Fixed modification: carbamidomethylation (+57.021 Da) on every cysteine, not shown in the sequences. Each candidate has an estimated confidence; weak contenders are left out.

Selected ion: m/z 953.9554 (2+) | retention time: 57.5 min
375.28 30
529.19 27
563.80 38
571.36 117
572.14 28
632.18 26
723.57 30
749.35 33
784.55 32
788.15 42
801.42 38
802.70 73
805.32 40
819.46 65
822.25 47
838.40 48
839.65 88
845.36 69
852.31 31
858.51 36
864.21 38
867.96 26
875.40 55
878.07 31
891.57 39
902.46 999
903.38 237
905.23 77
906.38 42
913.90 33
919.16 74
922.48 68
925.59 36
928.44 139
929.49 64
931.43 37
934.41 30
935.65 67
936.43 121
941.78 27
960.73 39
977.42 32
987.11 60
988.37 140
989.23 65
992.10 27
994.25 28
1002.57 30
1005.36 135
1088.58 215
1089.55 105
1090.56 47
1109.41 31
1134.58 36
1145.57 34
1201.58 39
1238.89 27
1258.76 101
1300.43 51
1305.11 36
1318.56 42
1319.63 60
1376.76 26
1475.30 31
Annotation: 375.28 is y3, 571.36 is y5, 805.32 is y7, 902.46 is y8, 1088.58 is y9, 1201.58 is y10, 1258.76 is y11, 819.46 is b8, 1005.36 is b9, 632.18 is b6-NH3, 801.42 is b8-H2O, 988.37 is b9-NH3, 1318.56 is b12-H2O, 1319.63 is b12-NH3, 903.38 is y8 iso1, 989.23 is b9-NH3 iso1, 1089.55 is y9 iso1
Best match: AYDNGQGLWPSM[+15.9949]PVAER
Match confidence: 90%
Molecular formula: C83H123N23O27S
Error: +14.8 ppm
Matched intensity: 53%
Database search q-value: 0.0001
Residues whose order the peaks leave open: A1-Q6, S11-M12, P13-V14, A15-R17

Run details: Conditions of this sample: organism: Azotobacter chroococcum; strain: NCIMB 8003; material: cells. The peptides result from digestion with trypsin. The instrument in this experiment was Orbitrap Fusion; ions were fragmented by CID. Expect fragment mass errors of up to 0.5 m/z.